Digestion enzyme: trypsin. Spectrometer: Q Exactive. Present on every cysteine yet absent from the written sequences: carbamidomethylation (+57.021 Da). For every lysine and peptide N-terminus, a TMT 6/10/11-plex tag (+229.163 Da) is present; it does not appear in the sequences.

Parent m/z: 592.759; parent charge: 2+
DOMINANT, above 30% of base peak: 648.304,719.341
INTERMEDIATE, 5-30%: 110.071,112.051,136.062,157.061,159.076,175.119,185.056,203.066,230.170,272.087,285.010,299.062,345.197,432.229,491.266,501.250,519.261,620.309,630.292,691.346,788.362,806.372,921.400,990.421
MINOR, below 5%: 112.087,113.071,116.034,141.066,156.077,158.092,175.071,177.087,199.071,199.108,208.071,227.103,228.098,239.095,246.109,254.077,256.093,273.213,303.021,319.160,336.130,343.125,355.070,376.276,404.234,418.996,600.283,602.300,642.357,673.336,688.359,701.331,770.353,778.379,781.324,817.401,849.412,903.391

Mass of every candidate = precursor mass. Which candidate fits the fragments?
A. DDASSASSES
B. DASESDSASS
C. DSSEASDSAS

C, i.e. DSSEASDSAS.

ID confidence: 99%
Peak identities: y2 (177.087), b1 (345.197), b2 (432.229), b3 (519.261), b4 (648.304), b5 (719.341), b6 (806.372), b7 (921.400), y2-18 (159.076), y3-18 (246.109), b3-18 (501.250), b4-18 (630.292), b5-18 (701.331), b6-18 (788.362), b7-18 (903.391), b8-18 (990.421), a2 (404.234), a3 (491.266), a4 (620.309), a5 (691.346), a6 (778.379), int(SS-18) (157.061), int(SS) (175.071), int(SD-18) (185.056), int(SD) (203.066), whole tag (230.170)